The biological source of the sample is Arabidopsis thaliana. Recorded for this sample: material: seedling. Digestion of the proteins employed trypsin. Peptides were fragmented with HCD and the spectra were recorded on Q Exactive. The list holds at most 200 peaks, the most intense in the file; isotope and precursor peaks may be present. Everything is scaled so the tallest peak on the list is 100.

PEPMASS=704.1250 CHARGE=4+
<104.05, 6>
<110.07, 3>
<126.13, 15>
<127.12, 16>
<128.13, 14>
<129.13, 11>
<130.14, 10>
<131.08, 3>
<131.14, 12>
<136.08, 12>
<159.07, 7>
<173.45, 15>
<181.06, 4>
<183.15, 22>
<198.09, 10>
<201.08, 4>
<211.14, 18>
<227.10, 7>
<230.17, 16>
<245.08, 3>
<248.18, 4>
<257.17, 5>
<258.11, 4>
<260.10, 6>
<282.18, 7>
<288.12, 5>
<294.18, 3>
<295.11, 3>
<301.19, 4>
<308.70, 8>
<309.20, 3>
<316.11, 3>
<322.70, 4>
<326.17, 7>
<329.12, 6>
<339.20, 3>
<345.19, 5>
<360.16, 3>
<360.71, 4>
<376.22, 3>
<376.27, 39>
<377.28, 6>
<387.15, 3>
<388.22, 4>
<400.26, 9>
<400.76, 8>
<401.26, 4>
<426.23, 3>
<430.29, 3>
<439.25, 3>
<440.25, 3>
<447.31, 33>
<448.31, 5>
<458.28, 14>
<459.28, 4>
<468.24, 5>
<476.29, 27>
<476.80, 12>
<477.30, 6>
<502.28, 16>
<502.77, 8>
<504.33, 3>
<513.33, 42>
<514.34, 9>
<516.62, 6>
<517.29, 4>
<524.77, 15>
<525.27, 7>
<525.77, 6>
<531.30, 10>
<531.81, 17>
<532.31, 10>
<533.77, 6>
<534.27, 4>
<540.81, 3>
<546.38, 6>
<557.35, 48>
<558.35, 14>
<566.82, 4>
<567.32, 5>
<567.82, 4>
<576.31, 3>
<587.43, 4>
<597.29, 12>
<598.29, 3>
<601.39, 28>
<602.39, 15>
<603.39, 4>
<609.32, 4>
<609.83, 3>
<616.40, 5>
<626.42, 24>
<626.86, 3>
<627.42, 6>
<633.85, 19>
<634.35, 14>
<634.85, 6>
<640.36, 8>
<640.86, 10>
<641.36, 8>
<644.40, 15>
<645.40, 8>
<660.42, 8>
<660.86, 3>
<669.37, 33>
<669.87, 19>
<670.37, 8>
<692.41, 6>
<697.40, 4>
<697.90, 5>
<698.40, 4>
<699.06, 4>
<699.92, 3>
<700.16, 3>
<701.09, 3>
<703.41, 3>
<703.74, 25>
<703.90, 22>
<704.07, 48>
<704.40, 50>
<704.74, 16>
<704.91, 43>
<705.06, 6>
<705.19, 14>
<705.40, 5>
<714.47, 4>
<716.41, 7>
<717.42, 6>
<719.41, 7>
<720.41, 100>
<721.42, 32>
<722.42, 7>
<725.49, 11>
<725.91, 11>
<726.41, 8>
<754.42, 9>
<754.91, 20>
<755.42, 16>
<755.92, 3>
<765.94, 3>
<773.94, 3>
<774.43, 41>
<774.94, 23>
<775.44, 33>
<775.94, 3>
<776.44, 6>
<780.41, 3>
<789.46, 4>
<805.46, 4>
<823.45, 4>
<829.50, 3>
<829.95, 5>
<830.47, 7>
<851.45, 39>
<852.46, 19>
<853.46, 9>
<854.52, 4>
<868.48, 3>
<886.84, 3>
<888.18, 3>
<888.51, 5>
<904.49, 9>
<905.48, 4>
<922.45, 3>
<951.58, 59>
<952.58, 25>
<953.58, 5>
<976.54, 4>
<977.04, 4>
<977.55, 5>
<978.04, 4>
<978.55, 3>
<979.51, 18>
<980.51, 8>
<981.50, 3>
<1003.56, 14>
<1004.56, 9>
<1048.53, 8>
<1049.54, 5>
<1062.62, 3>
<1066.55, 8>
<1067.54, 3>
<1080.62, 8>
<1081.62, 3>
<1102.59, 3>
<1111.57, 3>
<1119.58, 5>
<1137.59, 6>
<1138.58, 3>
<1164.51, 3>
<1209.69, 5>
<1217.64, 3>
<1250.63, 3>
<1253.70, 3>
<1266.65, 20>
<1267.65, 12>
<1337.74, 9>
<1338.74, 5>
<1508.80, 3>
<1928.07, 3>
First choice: (tmt)-DIVYMQSAEPLAGEEPEVLHK(tmt)
Probability correct: 99%
Mods: a TMT 6/10/11-plex tag on the N-terminus and a TMT 6/10/11-plex tag on K21
Formula: C120[13C]8H203N27[15N]2O39S
Calculated monoisotopic mass: 2812.4723 Da
Error: -0.5 ppm
Cleavages seen: 19 of 20
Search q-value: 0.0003
Precursor neutral mass: 2812.471 Da
Stretches of unproven order: G13-E14
Ion assignments:
imm(M): 104.05
imm(H): 110.07
reporter ion: 126.13
reporter ion: 127.12
reporter ion: 128.13
reporter ion: 129.13
reporter ion: 130.14
reporter ion: 131.14
imm(Y): 136.08
internal-PL-CO: 183.15
internal-PL: 211.14
internal-EP: 227.10
intact tag: 230.17
y2++: 257.17
internal-AGE: 258.11
internal-MQ: 260.10
internal-PLA: 282.18
internal-SAE: 288.12
internal-YM: 295.11
internal-PEV: 326.17
b1+: 345.19
internal-IVY: 376.22
y1+: 376.27
y1+ 13C: 377.28
internal-AGEE: 387.15
a2+: 430.29
internal-PEVL: 439.25
b2+: 458.28
b2+ 13C: 459.28
internal-PLAGE: 468.24
y6++: 476.29
y6++ 13C: 476.80
y6++ 13C2: 477.30
y2+: 513.33
y2+ 13C: 514.34
y12+++: 516.62
y7-H2O++: 531.81
y7-H2O++ 13C: 532.31
y7++: 540.81
b3+: 557.35
b3+ 13C: 558.35
internal-PEVLH: 576.31
internal-PLAGEE: 597.29
internal-PLAGEE 13C: 598.29
y3+: 626.42
y9++: 633.85
y9++ 13C: 634.35
y9++ 13C2: 634.85
y10++: 669.37
y10++ 13C: 669.87
y10++ 13C2: 670.37
a4+: 692.41
b4+: 720.41
b4+ 13C: 721.42
b4+ 13C2: 722.42
y4+: 725.49
y11++: 725.91
y11++ 13C: 726.41
y12++: 774.43
y12++ 13C: 774.94
y12++ 13C2: 775.44
y12++ 13C3: 775.94
a5+: 823.45
y13-H2O++: 829.95
b5+: 851.45
b5+ 13C: 852.46
b5+ 13C2: 853.46
y5+: 854.52
y6+: 951.58
y6+ 13C: 952.58
y6+ 13C2: 953.58
b6+: 979.51
b7-H2O+: 1048.53
y7-H2O+: 1062.62
b7+: 1066.55
b7+ 13C: 1067.54
y7+: 1080.62
y7+ 13C: 1081.62
b8-H2O+: 1119.58
b8+: 1137.59
y10+: 1337.74
y10+ 13C: 1338.74